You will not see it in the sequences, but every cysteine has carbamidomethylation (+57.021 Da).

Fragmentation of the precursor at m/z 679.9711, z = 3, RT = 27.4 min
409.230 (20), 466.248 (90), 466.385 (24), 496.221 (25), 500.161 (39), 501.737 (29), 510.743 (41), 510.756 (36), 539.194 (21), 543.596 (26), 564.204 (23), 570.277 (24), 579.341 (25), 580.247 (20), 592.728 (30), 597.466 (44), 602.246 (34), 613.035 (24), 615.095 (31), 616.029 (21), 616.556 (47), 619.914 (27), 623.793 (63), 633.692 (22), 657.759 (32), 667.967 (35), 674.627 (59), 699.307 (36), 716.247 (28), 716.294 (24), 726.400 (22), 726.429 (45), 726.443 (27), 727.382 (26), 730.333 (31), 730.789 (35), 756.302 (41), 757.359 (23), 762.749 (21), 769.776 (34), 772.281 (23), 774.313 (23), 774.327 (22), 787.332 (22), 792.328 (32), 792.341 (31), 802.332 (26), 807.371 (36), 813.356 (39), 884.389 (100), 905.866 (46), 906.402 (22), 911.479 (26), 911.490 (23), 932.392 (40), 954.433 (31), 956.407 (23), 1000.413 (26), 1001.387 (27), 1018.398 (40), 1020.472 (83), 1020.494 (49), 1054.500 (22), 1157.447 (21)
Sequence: KVVY(ph)ENAY(ph)GQFIGPHR, probability 0.99
PTMs: phosphorylation on Y4 and phosphorylation on Y8
Elemental formula: C87H130N24O29P2
Calculated mass: 2036.8911 Da
Matched intensity: 24%
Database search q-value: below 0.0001
Protein: Thioredoxin reductase 1, cytoplasmic (TXNRD1, Q16881)
Protein positions: 274-289
Measured neutral mass: 2036.891 Da
Order taken from the database: K1-V2, V3-Y4, P14-H15
Ions assigned: 409.230 [y3], 466.248 [y4], 564.204 [b8++], 570.277 [b4], 579.341 [y5], 592.728 [b9++], 699.307 [b5], 726.400 [y6], 813.356 [b6], 884.389 [b7], 905.866 [y14++], 911.490 [y8], 932.392 [b15++]

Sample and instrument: The sample analysed here came from Homo sapiens. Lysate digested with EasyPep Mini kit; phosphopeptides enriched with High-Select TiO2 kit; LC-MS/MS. Sample conditions: strain: HEK293T; material: cell lysate; extract: TiO2 phosphopeptide enrichment. Proteins were subjected to digestion with trypsin.